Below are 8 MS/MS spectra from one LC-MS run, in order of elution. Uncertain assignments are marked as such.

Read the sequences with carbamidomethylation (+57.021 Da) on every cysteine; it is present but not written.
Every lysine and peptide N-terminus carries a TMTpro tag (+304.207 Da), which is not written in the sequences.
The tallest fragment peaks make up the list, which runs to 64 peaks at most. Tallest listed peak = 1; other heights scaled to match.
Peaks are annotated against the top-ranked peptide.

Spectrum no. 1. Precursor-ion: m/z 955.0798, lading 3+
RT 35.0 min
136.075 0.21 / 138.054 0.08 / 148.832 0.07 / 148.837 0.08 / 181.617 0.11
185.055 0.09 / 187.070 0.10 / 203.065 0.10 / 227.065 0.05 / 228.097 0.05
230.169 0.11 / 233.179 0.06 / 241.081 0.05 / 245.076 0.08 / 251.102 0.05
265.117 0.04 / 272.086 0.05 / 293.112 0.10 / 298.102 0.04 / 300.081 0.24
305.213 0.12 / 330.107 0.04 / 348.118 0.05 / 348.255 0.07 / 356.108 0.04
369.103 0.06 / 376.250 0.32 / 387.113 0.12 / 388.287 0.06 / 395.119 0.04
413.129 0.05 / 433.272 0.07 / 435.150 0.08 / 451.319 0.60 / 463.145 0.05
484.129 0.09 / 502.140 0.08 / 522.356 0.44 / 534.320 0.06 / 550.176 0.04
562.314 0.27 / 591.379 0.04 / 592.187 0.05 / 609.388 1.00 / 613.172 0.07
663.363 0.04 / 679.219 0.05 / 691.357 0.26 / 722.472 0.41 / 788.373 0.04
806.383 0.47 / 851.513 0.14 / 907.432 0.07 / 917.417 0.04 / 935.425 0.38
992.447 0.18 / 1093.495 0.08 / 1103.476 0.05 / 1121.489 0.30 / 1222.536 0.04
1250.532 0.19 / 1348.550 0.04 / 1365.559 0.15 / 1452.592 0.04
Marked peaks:
  136.075 Imm-Y
  185.055 DS-H2O internal
  187.070 GE internal
  203.065 DS internal
  227.065 ED-H2O internal
  245.076 ED internal
  265.117 YE-CO internal
  293.112 YE internal
  305.213 tag ion
  348.255 a1+
  376.250 b1+
  433.272 b2+
  451.319 y1+
  522.356 y2+
  534.320 a3+
  562.314 b3+
  591.379 y3-H2O+
  609.388 y3+
  663.363 a4+
  691.357 b4+
  722.472 y4+
  788.373 b5-H2O+
  806.383 b5+
  851.513 y5+
  907.432 a6+
  917.417 b6-H2O+
  935.425 b6+
  992.447 b7+
  1093.495 a8+
  1103.476 b8-H2O+
  1121.489 b8+
  1222.536 a9+
  1250.532 b9+
  1365.559 b10+
  1452.592 b11+
Peptide candidates:
1) AGEEDEGEEDSDS[Phospho]DYEISAK	0.85
2) AGEEDEGEEDSDSDY[Phospho]EISAK	0.10
3) AGEEDEGEEDS[Phospho]DSDYEISAK	0.05
The fragments leave the site open.
Precursor error: +2.6 ppm
Matched intensity: 77%

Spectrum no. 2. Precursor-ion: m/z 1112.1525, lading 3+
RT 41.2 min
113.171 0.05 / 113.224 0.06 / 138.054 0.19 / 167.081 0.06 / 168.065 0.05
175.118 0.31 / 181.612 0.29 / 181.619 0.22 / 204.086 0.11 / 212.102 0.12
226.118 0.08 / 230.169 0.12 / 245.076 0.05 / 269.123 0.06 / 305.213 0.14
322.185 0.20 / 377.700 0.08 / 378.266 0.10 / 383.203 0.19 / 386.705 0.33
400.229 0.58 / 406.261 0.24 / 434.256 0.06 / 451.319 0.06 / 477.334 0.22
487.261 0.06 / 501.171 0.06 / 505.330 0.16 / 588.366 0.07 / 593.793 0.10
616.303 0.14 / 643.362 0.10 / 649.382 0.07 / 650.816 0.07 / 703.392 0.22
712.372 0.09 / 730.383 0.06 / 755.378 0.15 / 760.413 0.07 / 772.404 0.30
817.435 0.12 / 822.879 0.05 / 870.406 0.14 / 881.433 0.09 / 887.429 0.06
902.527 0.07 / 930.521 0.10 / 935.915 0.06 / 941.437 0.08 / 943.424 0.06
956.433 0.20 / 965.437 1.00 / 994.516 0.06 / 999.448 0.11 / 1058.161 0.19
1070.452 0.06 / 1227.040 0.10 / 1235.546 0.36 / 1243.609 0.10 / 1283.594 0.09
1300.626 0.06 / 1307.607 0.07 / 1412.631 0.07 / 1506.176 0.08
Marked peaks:
  175.118 y1+
  212.102 PN internal
  226.118 PQ internal
  245.076 ED internal
  269.123 GPN internal
  305.213 tag ion
  322.185 y5++
  377.700 y6-H2O++
  378.266 a1+
  383.203 y3-NH3+
  386.705 y6++
  400.229 y3+
  406.261 b1+
  477.334 a2+
  505.330 b2+
  588.366 b3-CH4SO+
  593.793 y10++
  643.362 y5+
  650.816 y11++
  703.392 b4-CH4SO+
  755.378 y6-NH3+
  760.413 b5-CH4SO+
  772.404 y6+
  817.435 b6-CH4SO+
  870.406 y7-NH3+
  881.433 b6+
  887.429 y7+
  930.521 b7-CH4SO+
  956.433 y17-H2O++
  965.437 y17++
  994.516 b7+
  999.448 y8-NH3+
  1235.546 y23-H3PO4++
  1283.594 y11-NH3+
  1300.626 y11+
  1307.607 b10-H3PO4+
  1412.631 y12-NH3+
Peptide candidates:
1) TVM[Oxidation]DGGLES[Phospho]DGPNMTENGLEDESRPQR	0.90
2) TVM[Oxidation]DGGLESDGPNMT[Phospho]ENGLEDESRPQR	0.05
The fragments leave the site open.
Precursor error: -2.8 ppm
Matched intensity: 71%

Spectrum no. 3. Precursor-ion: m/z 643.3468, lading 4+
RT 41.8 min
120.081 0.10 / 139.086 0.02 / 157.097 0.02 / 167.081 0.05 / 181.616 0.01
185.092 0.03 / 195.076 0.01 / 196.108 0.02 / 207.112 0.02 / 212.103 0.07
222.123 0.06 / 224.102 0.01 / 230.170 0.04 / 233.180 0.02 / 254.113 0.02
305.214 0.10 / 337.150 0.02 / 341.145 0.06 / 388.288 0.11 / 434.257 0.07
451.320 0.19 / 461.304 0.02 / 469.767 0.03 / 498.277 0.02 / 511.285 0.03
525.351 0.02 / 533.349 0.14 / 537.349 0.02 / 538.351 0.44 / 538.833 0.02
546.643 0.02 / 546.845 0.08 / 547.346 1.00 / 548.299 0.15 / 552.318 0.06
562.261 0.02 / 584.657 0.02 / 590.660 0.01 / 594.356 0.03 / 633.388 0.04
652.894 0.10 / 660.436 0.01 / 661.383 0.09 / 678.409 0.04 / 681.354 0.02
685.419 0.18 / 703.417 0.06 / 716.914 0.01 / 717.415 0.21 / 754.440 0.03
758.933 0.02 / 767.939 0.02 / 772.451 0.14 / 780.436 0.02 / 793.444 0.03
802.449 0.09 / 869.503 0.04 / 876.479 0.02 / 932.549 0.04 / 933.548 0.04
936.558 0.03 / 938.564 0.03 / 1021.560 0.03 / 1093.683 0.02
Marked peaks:
  120.081 Imm-F
  157.097 PS-CO internal
  167.081 PS-H2O internal
  185.092 PS internal
  212.103 PN internal
  305.214 tag ion
  341.145 PNE internal
  434.257 b1+
  451.320 y1+
  469.767 y6-H3PO4++
  538.351 y2+
  538.833 b4-NH3++
  547.346 b4++
  548.299 b2+
  633.388 a3+
  652.894 b6++
  660.436 NIK internal
  661.383 b3+
  685.419 y3+
  717.415 b7++
  754.440 y4-H2O+
  758.933 b8-H2O++
  767.939 b8++
  772.451 y4+
  802.449 b9-H3PO4++
  869.503 y5+
  1093.683 b4+
Peptide candidates:
1) ENIKPNETS[Phospho]PSFSK	0.95
Precursor error: -1.2 ppm
Matched intensity: 73%

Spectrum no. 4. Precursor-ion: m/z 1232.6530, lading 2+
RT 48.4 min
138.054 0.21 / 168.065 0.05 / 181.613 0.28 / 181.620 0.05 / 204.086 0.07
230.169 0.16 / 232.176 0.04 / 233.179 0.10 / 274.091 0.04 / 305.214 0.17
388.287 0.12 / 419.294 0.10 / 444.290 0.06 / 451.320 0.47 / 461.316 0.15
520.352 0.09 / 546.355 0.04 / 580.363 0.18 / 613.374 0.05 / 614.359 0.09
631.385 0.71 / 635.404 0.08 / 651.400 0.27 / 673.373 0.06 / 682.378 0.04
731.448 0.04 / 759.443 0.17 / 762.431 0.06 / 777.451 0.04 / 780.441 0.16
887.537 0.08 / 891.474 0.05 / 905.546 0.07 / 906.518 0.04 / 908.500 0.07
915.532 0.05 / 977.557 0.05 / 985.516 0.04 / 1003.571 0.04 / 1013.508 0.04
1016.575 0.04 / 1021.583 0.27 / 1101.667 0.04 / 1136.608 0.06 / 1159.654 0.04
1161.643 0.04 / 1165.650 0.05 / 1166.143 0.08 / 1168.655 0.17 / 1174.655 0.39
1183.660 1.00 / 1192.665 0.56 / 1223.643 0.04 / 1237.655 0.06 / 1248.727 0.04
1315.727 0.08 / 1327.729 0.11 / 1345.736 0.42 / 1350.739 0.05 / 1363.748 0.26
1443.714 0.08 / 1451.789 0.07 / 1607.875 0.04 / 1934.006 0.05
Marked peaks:
  305.214 tag ion
  451.320 y1+
  461.316 b1+
  520.352 a2+
  580.363 y2+
  631.385 b3-H3PO4+
  651.400 y3+
  673.373 b10-H3PO4++
  759.443 b4-H3PO4+
  762.431 y4-H2O+
  780.441 y4+
  891.474 y5-NH3+
  908.500 y5+
  915.532 b6-H3PO4+
  985.516 a6+
  1003.571 y6-H2O+
  1013.508 b6+
  1016.575 b7-H3PO4+
  1021.583 y6+
  1136.608 y7+
  1183.660 precursor-H3PO4++
  1223.643 precursor-H2O++
  1237.655 y8+
  1345.736 b10-H3PO4+
  1350.739 y9+
  1443.714 b10+
  1451.789 y10+
  1607.875 y12+
Peptide candidates:
1) RST[Phospho]QGVTLTDLQEAEK	0.60
2) RS[Phospho]TQGVTLTDLQEAEK	0.40
The fragments leave the site open.

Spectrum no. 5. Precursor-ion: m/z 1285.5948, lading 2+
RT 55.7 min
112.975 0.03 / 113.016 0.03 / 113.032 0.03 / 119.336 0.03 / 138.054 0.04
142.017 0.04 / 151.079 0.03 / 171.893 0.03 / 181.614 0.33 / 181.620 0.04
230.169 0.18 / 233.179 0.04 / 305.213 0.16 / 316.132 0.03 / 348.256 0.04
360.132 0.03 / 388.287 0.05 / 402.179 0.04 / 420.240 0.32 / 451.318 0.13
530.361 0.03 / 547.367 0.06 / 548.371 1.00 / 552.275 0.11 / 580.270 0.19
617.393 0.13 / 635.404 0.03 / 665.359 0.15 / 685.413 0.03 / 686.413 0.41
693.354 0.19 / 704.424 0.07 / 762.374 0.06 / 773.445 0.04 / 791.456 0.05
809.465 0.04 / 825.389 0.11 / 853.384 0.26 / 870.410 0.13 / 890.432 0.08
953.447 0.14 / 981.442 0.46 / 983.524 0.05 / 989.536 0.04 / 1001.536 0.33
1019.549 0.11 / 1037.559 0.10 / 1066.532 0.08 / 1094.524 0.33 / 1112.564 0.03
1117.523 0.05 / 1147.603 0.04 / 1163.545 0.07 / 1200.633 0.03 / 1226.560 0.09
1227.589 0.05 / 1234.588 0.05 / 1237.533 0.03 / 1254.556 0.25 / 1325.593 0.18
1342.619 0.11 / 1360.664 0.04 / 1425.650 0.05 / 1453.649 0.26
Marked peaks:
  305.213 tag ion
  316.132 PMS internal
  360.132 CAQ internal
  402.179 LCQ internal
  420.240 b1+
  451.318 y1+
  530.361 y2-H2O+
  548.371 y2+
  552.275 a2+
  580.270 b2+
  617.393 y3-H3PO4+
  665.359 a3+
  693.354 b3+
  704.424 y4-H3PO4+
  791.456 y5-H3PO4+
  825.389 a4+
  853.384 b4+
  890.432 y13-H3PO4++
  953.447 a5+
  981.442 b5+
  1019.549 y7-H3PO4+
  1066.532 a6+
  1094.524 b6+
  1117.523 y7+
  1147.603 y8-H3PO4+
  1226.560 a7+
  1237.533 b7-NH3+
  1254.556 b7+
  1325.593 b8+
  1425.650 a9+
  1453.649 b9+
Peptide candidates:
1) DCLCQLCAQPMSSS[Phospho]PK	0.70
2) DCLCQLCAQPMSS[Phospho]SPK	0.25
The fragments leave the site open.

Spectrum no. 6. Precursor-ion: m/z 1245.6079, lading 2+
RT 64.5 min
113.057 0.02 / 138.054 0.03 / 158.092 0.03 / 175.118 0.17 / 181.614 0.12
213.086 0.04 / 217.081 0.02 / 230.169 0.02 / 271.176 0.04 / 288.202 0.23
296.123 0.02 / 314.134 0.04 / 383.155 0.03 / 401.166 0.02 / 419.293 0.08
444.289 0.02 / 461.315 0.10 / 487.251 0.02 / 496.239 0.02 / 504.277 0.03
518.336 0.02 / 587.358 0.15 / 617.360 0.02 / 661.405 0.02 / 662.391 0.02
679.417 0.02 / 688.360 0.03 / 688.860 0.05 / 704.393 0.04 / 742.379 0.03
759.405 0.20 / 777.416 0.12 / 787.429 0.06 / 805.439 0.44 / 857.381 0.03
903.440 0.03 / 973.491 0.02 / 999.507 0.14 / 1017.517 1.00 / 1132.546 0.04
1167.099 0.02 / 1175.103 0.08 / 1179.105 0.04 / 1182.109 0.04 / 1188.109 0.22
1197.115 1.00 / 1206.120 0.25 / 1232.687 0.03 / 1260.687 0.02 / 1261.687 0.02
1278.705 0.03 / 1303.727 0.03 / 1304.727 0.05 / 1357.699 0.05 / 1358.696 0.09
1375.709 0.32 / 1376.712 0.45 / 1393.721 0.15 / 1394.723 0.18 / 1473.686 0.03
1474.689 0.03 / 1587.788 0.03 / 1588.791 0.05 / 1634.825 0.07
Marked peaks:
  158.092 y1-NH3+
  175.118 y1+
  213.086 DP internal
  217.081 DT internal
  271.176 y2-NH3+
  288.202 y2+
  296.123 PDT-H2O internal
  314.134 PDT internal
  401.166 PDTS internal
  461.315 b1+
  487.251 y4-NH3+
  504.277 y4+
  518.336 b2+
  587.358 b3-H3PO4+
  617.360 y5+
  688.360 b11-H3PO4++
  688.860 b11-H3PO4++ M+1
  704.393 y6+
  759.405 b5-H3PO4+
  787.429 y7-H2O+
  805.439 y7+
  857.381 b5+
  903.440 y17++
  999.507 y9-H2O+
  1017.517 y9+
  1132.546 y10+
  1260.687 b10-H3PO4+
  1261.687 b10-H3PO4+ M+1
  1375.709 b11-H3PO4+
  1376.712 b11-H3PO4+ M+1
  1473.686 b11+
  1474.689 b11+ M+1
  1587.788 b13-H3PO4+
  1588.791 b13-H3PO4+ M+1
Peptide candidates:
1) RGS[Phospho]GDTSSLIDPDTSLSELR	0.30
2) RGSGDTSS[Phospho]LIDPDTSLSELR	0.25
3) RGSGDTS[Phospho]SLIDPDTSLSELR	0.20
4) RGSGDT[Phospho]SSLIDPDTSLSELR	0.20
The fragments leave the site open.

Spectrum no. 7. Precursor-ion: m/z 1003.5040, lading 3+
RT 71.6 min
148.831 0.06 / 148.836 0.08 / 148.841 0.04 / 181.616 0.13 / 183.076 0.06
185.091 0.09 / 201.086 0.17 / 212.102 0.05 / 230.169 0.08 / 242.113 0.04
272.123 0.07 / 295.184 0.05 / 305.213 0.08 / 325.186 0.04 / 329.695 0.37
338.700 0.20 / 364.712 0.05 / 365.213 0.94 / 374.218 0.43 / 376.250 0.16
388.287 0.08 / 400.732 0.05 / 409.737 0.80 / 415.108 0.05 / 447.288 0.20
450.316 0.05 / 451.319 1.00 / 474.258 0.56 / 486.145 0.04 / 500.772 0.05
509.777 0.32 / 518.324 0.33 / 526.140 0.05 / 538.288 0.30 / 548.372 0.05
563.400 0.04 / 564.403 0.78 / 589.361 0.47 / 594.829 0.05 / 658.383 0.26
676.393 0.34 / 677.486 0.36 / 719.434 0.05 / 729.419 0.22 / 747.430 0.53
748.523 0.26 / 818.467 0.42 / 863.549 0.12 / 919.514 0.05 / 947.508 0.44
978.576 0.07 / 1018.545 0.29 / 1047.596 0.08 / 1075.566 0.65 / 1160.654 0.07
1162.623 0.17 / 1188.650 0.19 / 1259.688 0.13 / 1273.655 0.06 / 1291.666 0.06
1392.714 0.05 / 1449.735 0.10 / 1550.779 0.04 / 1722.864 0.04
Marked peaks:
  183.076 AE-H2O internal
  201.086 AE internal
  272.123 AAE internal
  305.213 tag ion
  376.250 b1+
  447.288 b2+
  451.319 y1+
  518.324 b3+
  564.403 y2+
  589.361 b4+
  658.383 b5-H2O+
  676.393 b5+
  677.486 y3+
  719.434 a6+
  729.419 b6-H2O+
  747.430 b6+
  748.523 y4+
  818.467 b7+
  863.549 y5+
  919.514 a8+
  947.508 b8+
  978.576 y6+
  1018.545 b9+
  1047.596 y7-H3PO4+
  1075.566 b10+
  1160.654 a11+
  1162.623 y8-H3PO4+
  1188.650 b11+
  1259.688 b12+
  1291.666 y9-H3PO4+
  1392.714 y10-H3PO4+
  1449.735 y11-H3PO4+
  1550.779 y12-H3PO4+
  1722.864 y14-H3PO4+
Peptide candidates:
1) AAAASAAEAGIATTGTEDS[Phospho]DDALLK	0.98
Precursor error: +0.6 ppm
Matched intensity: 62%

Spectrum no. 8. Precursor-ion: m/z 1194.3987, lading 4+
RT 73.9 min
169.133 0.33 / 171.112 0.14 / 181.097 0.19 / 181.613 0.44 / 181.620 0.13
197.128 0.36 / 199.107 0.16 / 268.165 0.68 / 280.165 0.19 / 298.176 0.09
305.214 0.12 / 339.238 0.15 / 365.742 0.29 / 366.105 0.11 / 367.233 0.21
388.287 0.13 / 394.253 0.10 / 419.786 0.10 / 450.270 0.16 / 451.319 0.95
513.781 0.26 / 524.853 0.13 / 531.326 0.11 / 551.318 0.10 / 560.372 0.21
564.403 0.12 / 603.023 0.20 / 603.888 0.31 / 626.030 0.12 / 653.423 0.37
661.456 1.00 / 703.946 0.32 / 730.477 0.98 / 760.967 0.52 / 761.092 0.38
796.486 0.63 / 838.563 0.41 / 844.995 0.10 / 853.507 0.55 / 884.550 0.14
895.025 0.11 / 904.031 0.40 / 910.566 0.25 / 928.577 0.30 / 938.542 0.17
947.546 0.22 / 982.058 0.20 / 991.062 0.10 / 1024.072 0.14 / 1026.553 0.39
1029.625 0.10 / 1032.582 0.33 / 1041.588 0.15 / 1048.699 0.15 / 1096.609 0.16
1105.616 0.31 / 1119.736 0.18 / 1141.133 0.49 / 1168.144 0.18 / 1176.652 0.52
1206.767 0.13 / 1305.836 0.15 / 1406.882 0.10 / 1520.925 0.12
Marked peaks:
  169.133 PV-CO internal
  171.112 VA internal
  181.097 TP-H2O internal
  197.128 PV internal
  199.107 TP internal
  268.165 APV internal
  280.165 PTV-H2O internal
  298.176 PTV internal
  305.214 tag ion
  365.742 y4-H3PO4++
  366.105 PTS[Phospho] internal
  367.233 PVAV internal
  419.786 b2++
  451.319 y1+
  513.781 y6++
  524.853 b4++
  560.372 b5++
  564.403 y2+
  603.888 b6++
  653.423 b7++
  661.456 y3+
  703.946 b8++
  730.477 y4-H3PO4+
  760.967 b9++
  796.486 b10++
  838.563 b2+
  844.995 b11-NH3++
  853.507 b11++
  895.025 b12-H2O++
  904.031 b12++
  928.577 y6-H3PO4+
  938.542 b13-H2O++
  947.546 b13++
  982.058 b14-H2O++
  991.062 b14++
  1026.553 y6+
  1029.625 y7-H3PO4+
  1032.582 b15-H2O++
  1041.588 b15++
  1048.699 b4+
  1096.609 b16-H2O++
  1105.616 b16++
  1119.736 b5+
  1141.133 b17++
  1168.144 b18-NH3++
  1176.652 b18++
  1206.767 b6+
  1305.836 b7+
  1406.882 b8+
  1520.925 b9+
Peptide candidates:
1) TKPLASVTNANTSSTQAAPVAVTTPTVSSGQATPTS[Phospho]PIK	0.99
Precursor error: +0.7 ppm
Matched intensity: 85%

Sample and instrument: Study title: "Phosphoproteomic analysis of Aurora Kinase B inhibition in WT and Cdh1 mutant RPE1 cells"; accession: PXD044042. Organism: Homo sapiens. Sample details: strain: RPE1; material: cells; tmt mix: wild type and Cdh1 mutant, barasertib and untreated. Proteolysis was carried out with trypsin. Measured on Orbitrap Eclipse (HCD).